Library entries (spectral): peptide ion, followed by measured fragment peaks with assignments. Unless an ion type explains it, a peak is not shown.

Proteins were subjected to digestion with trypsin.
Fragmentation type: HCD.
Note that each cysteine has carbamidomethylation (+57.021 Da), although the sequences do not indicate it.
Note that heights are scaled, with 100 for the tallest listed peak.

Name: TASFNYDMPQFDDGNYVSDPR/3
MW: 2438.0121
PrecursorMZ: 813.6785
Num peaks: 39
145.097 4 a_2
173.092 5 b_2
175.119 10 y_1
198.123 2 int PQ-28
207.112 3 int SF-28
226.118 14 int PQ
235.108 2 int SF
242.113 2 b_3-18
250.118 3 int NY-28
255.144 4 y_2-17
260.124 2 b_3
262.118 1 int FN
272.171 100 y_2
278.113 3 int NY
349.151 2 int SFN
373.188 2 int PQF
389.182 2 b_4-18
393.140 3 int NYD
474.228 4 y_4
504.210 3 b_5-17
521.237 2 b_5
573.297 6 y_5
603.243 5 int PQFDD
666.282 1 b_6-18
667.277 2 b_6-17
684.297 1 b_6
736.371 5 y_6
746.316 1 y_13-18^2
755.334 1 y_13^2
799.323 4 b_7
850.412 2 y_7
907.421 5 y_8
912.359 3 b_8-18
930.372 4 b_8
1022.453 4 y_9
1119.472 1 y_10-18
1120.466 2 y_10-17
1137.482 6 y_10
1284.552 6 y_11
Chance of being right: 99%

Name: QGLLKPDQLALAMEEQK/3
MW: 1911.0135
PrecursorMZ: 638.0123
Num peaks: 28
147.112 20 y_1
168.076 15 b_2-18
186.088 8 b_2
213.086 21 int PD
257.161 12 y_2-18
258.144 30 y_2-17
261.090 12 int ME
275.171 20 y_2
281.161 18 b_3-18
299.172 18 b_3
341.146 31 int PDQ
386.203 32 y_3-18
394.245 27 b_4-18
395.233 15 b_4-17
404.214 19 y_3
469.241 18 int KPDQ
533.253 29 y_4
664.295 64 y_5
735.326 100 y_6
752.433 16 b_7
848.416 70 y_7
863.468 49 b_8-17
880.494 16 b_8
892.494 13 y_16^2
919.455 57 y_8
1032.552 10 y_9
1047.588 16 b_10-17
1372.668 14 y_12
Chance of being right: 99%

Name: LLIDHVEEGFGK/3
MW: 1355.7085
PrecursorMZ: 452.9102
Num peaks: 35
147.113 23 y_1
177.102 12 int GF-28
186.123 15 y_2-18
199.180 100 a_2
201.123 4 int ID-28
204.134 40 y_2
205.097 3 int GF
209.140 5 int HV-28
225.098 6 int DH-28
227.175 18 b_2
229.118 4 int ID
237.135 6 int HV
253.093 31 int DH
351.203 10 y_3
352.162 13 int DHV
366.177 32 int IDH
408.222 20 y_4
447.240 3 prec-17^3
465.247 6 int IDHV
500.230 12 y_9-18^2
500.728 16 y_9-17^2
509.238 46 y_9^2
519.253 4 y_5-18
537.264 19 y_5
556.778 5 y_10-18^2
557.274 13 y_10-17^2
565.777 32 y_10^2
566.278 35 y_10^2 iso1
622.315 22 y_11^2
648.304 6 y_6-18
649.294 3 y_6-17
666.307 41 y_6
765.380 54 y_7
902.440 16 y_8
1017.463 25 y_9
Chance of being right: 99%